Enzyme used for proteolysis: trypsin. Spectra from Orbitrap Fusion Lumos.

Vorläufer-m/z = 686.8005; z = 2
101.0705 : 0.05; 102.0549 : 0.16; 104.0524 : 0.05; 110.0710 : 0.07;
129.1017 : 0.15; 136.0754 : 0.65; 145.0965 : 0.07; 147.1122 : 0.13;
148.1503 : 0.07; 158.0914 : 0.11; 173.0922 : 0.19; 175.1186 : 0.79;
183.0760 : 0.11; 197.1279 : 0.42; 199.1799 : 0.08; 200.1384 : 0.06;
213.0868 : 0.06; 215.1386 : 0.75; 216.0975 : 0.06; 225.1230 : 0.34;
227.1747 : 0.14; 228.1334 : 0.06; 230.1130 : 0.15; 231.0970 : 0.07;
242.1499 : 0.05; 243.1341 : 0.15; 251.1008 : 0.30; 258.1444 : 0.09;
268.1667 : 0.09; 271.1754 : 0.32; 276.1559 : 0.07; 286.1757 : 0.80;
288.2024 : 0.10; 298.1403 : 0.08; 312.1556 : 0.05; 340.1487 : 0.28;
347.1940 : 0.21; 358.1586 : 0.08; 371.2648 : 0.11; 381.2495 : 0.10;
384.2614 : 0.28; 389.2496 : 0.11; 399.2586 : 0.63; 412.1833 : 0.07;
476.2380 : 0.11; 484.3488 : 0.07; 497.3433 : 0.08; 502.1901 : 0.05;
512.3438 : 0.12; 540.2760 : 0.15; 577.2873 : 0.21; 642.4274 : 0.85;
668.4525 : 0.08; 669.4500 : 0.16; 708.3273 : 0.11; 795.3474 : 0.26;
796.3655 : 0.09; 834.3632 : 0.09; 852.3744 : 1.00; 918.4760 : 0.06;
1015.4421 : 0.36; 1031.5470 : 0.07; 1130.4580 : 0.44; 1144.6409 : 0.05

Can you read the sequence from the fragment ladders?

Precursor m/z 686.8005 at 2+ works out to 1371.586 Da neutral mass.

y ladder from the C-terminus, baseline water + proton = 19.018:
y1 147.1122: +128.0944 = K
y2 276.1559: +129.0437 = E
y3 347.1940: +71.0381 = A
y4 476.2380: +129.0440 = E
y5 577.2873: +101.0493 = T
y6 708.3273: +131.0400 = M
y7 795.3474: +87.0201 = S
y8 852.3744: +57.0270 = G
y9 1015.4421: +163.0677 = Y
y10 1130.4580: +115.0159 = D
What remains between the final y ion and the whole peptide (MH+)? 242.14 = maybe E + L/I, or K + N; order not shown

b series | from N-terminus | start H+ (1.007):
b2 243.1341: +242.1268 = maybe E + L/I, or K + N; order not shown
b3 358.1586: +115.0245 = D

These steps get as far as [242.1268]DYGSMTEAEK, leaving the gaps open.

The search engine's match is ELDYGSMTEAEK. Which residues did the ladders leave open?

242.1268: EL, 242.127 by calculation
The whole peptide comes to 1371.586 Da, against 1371.586 measured.

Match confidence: very strong
What each peak is:
- 852.3744: y(8)
- 215.1386: a(2)
- 136.0754: Y immonium
- 1130.4580: y(10)
- 1015.4421: y(9)
- 225.1230: b(2)-H2O
- 340.1487: b(3)-H2O
- 795.3474: y(7)
- 577.2873: y(5)
- 347.1940: y(3)
- 102.0549: a(1)
- 129.1017: y(1)-H2O
- 243.1341: b(2)
- 147.1122: y(1)
- 476.2380: y(4)
- 708.3273: y(6)
- 258.1444: y(2)-H2O
- 834.3632: y(8)-H2O
- 358.1586: b(3)
- 276.1559: y(2)
- 231.0970: TE internal
- 213.0868: TE-H2O internal
- 104.0524: M immonium